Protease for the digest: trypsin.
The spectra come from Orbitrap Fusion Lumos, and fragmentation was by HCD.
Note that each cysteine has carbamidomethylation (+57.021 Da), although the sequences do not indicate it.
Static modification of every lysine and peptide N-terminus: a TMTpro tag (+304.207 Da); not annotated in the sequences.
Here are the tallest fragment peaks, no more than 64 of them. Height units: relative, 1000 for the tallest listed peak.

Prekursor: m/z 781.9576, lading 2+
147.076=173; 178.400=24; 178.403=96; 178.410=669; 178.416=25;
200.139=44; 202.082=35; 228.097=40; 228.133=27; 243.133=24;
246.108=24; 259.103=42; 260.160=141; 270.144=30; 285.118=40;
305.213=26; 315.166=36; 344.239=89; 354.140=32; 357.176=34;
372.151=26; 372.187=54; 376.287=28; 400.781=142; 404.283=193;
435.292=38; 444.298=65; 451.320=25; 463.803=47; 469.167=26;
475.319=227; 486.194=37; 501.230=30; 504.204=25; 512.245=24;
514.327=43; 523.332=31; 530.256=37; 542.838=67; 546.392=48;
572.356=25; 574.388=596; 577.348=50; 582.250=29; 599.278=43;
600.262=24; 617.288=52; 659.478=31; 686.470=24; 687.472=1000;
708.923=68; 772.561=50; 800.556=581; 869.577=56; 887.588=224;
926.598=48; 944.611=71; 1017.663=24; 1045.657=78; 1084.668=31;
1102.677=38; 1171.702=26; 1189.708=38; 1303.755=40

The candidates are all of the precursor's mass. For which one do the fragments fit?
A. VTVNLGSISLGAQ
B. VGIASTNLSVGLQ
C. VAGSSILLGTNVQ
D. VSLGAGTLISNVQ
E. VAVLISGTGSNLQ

E - VAVLISGTGSNLQ. How many b and y ions does each candidate match? 2 for A, 5 for B, 5 for C, 2 for D and 13 for E.

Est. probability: 99%
Fragment annotation: 687.472 b(4) | 574.388 b(3) | 800.556 b(5) | 475.319 b(2) | 887.588 b(6) | 404.283 b(1) | 147.076 y(1) | 260.160 y(2) | 1045.657 b(8) | 944.611 b(7) | 869.577 b(6)-H2O | 372.187 GSNL internal | 772.561 a(5) | 546.392 a(3) | 926.598 b(7)-H2O | 200.139 NL-CO internal | 259.103 GSN internal | 228.097 SGT-H2O internal | 1303.755 b(11) | 1102.677 b(9) | 1189.708 b(10) | 315.166 SNL internal | 202.082 SN internal | 357.176 y(3)-NH3 | 1084.668 b(9)-H2O | 659.478 a(4) | 501.230 y(5)-NH3 | 376.287 a(1) | 228.133 NL internal | 305.213 tag ion | 1171.702 b(10)-H2O | 243.133 y(2)-NH3 | 246.108 SGT internal | 1017.663 a(8)